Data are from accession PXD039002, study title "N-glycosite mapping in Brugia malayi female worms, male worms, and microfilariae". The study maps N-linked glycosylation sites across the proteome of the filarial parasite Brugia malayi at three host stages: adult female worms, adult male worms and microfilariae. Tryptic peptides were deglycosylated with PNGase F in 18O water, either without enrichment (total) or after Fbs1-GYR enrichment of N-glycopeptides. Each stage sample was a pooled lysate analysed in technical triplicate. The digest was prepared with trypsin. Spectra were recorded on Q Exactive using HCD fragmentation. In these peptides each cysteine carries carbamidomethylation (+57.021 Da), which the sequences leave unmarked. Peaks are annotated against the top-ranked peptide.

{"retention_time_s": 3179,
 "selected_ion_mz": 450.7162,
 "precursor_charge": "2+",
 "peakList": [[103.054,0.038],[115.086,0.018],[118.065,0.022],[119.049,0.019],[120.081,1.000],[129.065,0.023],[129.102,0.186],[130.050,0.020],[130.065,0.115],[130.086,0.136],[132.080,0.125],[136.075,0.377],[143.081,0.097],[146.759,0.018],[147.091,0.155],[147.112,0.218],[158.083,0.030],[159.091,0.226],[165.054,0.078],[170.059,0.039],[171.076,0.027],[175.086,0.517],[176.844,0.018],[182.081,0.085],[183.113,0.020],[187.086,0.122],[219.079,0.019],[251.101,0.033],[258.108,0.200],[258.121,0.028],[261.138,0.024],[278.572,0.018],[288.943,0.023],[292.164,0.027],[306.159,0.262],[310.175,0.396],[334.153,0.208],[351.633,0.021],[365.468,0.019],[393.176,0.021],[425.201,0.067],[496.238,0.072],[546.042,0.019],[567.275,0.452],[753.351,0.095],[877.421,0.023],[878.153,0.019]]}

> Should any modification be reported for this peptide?
None.

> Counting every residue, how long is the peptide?
7 residues long.

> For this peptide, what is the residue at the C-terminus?
Lysine, i.e. K.

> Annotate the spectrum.
  147.11 y1 +K
  310.18 y2 +Y
  425.20 y3 +D
  496.24 y4 +A
  567.28 y5 +A
  753.35 y6 +W
  334.15 b2 +FW
  129.10 y1-H2O
  130.09 y1-NH3
  292.16 y2-H2O
  306.16 a2
  115.09 int. AA-CO
  143.08 int. AA
  258.11 int. AAD
  258.12 int. WA
  120.08 imm(F)
  136.08 imm(Y)
  159.09 imm(W)

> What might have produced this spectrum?
FWAADYK
Confidence: almost certain, 99%
Other possibilities: none close